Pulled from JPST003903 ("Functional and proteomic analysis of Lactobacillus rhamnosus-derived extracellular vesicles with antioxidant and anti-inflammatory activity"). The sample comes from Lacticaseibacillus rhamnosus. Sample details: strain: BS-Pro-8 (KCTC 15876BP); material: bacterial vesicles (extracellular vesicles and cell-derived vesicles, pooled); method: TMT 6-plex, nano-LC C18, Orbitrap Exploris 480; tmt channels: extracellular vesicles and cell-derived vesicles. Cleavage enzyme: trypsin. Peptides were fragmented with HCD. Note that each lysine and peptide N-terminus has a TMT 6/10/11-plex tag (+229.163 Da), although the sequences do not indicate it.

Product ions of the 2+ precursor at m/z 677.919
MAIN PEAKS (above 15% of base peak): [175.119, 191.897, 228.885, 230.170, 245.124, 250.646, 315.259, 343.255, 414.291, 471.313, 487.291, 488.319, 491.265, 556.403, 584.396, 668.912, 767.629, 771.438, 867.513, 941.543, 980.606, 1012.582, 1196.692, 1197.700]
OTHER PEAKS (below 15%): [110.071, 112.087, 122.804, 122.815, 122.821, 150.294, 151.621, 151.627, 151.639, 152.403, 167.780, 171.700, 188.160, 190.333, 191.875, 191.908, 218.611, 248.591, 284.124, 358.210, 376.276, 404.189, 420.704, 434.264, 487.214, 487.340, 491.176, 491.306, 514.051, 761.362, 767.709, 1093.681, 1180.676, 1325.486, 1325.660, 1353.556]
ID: LAGLPADLLSR
Reliability: almost certain, 99%
Modified residues: only the fixed ones
Elemental formula: C58[13C]4H108N15[15N]O17
Theoretical neutral mass: 1353.8183 Da
Bond coverage: 8 of 10
Precursor neutral mass: 1353.823 Da
Order taken from the database: P5-D7
Identified fragments: y4 = 488.319, b4 = 584.396, b7 = 867.513, y10 = 1012.582, intact tag = 230.170, y7 = 771.438, b1 = 343.255, b3 = 471.313, b2 = 414.291, y1 = 175.119, parent-H2O++ = 668.912, y9 = 941.543, b8 = 980.606, a1 = 315.259, y2-NH3 = 245.124, a4 = 556.403, int(PAD) = 284.124, b9 = 1093.681, immonium R-NH3 = 112.087, y3-NH3 = 358.210